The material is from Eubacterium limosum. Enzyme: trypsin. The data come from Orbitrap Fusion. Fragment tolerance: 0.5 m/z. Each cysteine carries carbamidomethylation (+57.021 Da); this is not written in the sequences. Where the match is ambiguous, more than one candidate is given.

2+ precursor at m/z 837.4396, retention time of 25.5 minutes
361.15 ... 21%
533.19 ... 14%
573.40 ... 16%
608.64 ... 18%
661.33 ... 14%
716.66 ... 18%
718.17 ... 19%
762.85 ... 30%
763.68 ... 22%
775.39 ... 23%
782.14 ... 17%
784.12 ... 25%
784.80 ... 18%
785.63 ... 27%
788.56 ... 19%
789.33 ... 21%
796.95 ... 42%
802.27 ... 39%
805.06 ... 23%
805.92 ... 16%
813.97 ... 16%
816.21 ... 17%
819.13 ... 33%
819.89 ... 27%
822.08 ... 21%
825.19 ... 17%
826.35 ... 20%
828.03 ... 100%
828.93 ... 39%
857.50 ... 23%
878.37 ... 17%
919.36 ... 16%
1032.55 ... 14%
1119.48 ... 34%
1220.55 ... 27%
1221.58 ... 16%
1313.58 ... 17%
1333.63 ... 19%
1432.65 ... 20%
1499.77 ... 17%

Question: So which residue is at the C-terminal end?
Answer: Arginine, symbol R.

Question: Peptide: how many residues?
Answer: Residues: 15.

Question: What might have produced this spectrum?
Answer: KIVLTSEQIEGDADR
Posterior probability: 0.99

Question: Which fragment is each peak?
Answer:
361.15: y3
533.19: y5
775.39: y7
1032.55: y9
1119.48: y10
1220.55: y11
1333.63: y12
1432.65: y13
1313.58: b12
1499.77: b14
828.03: precursor-H2O++
1221.58: y11 M+1

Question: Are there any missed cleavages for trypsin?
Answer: Missed cleavages: 1; C-terminal to K1.